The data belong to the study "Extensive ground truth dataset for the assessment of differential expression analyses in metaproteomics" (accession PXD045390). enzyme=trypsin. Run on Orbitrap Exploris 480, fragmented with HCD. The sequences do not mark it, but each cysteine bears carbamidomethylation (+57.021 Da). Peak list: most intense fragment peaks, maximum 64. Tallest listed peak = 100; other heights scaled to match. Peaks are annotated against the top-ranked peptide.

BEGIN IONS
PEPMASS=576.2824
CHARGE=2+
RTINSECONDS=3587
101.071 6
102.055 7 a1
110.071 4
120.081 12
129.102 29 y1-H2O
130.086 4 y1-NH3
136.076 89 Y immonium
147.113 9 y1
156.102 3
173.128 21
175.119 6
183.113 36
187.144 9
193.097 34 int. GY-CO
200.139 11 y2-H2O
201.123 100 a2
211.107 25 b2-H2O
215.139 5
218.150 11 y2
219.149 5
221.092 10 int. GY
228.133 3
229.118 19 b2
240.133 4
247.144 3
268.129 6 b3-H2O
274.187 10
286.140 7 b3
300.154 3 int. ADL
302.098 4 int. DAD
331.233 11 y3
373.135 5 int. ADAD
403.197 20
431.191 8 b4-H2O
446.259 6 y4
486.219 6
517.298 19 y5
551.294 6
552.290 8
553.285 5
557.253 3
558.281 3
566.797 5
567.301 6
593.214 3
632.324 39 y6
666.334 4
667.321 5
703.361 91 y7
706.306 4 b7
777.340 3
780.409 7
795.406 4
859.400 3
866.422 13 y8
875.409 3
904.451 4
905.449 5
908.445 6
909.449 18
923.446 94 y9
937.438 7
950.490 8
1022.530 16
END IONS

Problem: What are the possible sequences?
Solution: EVGYADADLAK
Conf.: 0.99